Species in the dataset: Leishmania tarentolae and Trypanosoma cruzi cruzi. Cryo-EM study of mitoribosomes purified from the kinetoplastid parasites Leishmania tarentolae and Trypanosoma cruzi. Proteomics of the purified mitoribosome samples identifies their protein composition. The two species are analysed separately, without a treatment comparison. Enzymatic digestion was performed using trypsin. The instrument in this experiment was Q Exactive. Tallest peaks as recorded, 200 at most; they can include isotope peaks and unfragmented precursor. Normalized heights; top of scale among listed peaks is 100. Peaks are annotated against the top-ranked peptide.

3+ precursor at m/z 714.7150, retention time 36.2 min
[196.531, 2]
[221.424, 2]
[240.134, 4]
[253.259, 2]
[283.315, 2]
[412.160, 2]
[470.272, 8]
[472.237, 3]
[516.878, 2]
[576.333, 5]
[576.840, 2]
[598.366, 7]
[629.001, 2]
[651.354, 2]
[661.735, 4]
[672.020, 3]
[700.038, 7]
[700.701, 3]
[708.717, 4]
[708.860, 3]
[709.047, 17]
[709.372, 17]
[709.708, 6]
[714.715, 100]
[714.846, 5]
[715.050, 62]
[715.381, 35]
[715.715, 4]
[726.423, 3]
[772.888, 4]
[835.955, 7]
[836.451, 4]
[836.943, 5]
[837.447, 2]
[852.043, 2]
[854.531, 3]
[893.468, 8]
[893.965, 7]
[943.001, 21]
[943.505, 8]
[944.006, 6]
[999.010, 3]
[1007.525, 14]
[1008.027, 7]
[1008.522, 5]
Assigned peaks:
* 470.272 = y4
* 598.366 = y5 +K
* 726.423 = y6 +Q
* 854.531 = y7 +K
* 651.354 = y11++
* 835.955 = y14++ +QQL
* 893.468 = y15++ +D
* 943.001 = y16++ +V
* 629.001 = y16+++
* 1007.525 = y17++ +E
* 672.020 = y17+++
* 472.237 = b4
* 708.860 = b12++
* 772.888 = b13++ +Q
* 836.943 = b14++ +K
* 999.010 = y17-NH3++
* 240.134 = b2-H2O
* 708.717 = parent-H2O+++
* 709.047 = parent-NH3+++
* 714.715 = parent+++
* 715.050 = parent+++ M+1
* 715.381 = parent+++ M+2
* 715.715 = parent+++ M+3
* 836.451 = y14++ M+1
* 837.447 = b14++ M+1
* 893.965 = y15++ M+1
* 943.505 = y16++ M+1
* 944.006 = y16++ M+2
* 1008.027 = y17++ M+1
* 1008.522 = y17++ M+2
Rank 1: KEVDQQLQPAEKQKPTPR + a sodium ion in place of a proton (+21.982 Da) (site open), fairly confident